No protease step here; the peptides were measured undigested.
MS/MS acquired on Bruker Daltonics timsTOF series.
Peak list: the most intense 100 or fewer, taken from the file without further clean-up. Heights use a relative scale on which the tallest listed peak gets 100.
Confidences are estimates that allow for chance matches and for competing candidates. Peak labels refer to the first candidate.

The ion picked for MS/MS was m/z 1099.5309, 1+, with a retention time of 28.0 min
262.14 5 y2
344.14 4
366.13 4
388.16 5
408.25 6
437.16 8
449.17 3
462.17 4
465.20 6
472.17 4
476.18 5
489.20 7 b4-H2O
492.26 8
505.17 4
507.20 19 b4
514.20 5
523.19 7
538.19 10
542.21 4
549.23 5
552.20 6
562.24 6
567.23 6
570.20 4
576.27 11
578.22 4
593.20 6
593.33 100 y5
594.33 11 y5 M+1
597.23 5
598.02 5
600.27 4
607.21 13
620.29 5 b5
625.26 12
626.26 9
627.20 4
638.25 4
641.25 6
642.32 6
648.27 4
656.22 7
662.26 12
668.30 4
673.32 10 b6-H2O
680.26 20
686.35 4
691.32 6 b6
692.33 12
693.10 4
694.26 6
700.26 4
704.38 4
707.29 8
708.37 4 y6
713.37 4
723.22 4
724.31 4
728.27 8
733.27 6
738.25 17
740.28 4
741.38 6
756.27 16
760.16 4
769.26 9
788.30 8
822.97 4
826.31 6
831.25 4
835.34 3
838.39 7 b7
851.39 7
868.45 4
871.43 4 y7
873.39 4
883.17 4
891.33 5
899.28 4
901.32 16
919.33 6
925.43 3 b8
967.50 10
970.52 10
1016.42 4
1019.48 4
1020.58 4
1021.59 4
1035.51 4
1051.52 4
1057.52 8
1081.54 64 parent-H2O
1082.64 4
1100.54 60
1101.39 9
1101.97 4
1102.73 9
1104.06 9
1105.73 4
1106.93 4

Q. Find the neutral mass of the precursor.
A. The value is 1098.524 Da, the product of (m/z − 1.00728) and 1.

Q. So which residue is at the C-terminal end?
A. R = arginine.

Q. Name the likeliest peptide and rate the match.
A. EVYDIAFSR
Estimated confidence: 99%
Close rivals: none close

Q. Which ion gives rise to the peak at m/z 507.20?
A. mz=507.20; ion=b4; description=the first 4 residues (EVYD), charge 1+

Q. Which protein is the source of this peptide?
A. DDB1- and CUL4-associated factor 7 (DCAF7, P61962), residues 176 to 184.

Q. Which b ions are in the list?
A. b4, b5, b6, b7 and b8.

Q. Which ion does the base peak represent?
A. m/z 593.33 is due to y5, that is, the last 5 residues (IAFSR), charge 1+.